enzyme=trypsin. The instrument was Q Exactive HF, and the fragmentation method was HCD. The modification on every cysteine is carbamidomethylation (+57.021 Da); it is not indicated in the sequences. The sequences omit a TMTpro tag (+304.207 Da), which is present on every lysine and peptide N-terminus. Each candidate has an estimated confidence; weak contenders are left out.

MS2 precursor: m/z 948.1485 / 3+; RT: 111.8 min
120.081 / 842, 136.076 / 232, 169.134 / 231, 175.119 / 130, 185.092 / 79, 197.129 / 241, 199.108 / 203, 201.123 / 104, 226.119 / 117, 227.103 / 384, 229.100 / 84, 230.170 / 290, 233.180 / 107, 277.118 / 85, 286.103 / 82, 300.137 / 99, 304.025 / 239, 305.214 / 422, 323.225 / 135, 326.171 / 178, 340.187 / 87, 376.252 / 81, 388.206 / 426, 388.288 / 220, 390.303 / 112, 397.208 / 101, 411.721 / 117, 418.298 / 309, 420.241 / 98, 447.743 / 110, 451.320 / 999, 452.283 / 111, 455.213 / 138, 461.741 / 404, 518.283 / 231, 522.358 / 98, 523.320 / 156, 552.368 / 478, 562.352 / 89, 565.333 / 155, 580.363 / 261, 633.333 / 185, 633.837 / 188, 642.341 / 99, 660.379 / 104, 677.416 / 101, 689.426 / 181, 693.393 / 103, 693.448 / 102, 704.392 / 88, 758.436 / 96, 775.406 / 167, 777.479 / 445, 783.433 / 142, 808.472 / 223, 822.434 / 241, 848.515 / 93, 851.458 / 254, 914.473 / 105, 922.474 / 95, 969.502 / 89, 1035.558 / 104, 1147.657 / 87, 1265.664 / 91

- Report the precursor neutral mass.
  Mass (neutral) 2841.424 Da, computed as (m/z − 1.00728) × 3.

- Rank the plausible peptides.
  - IM(+15.99)QEFESDTFFPEIDLEK (99%)

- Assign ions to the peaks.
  {"120.081": "immonium F", "305.214": "intact tag", "340.187": "int. PEI", "390.303": "a1", "418.298": "b1", "451.320": "y1", "455.213": "int. PEID", "562.352": "y2-H2O", "565.333": "b2", "580.363": "y2", "693.393": "b3", "693.448": "y3", "758.436": "b4-CH4SO", "808.472": "y4", "822.434": "b4", "969.502": "b5", "1147.657": "y7"}

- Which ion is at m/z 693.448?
  The m/z 693.448 peak is y3, meaning the last 3 residues (LEK), charge 1+.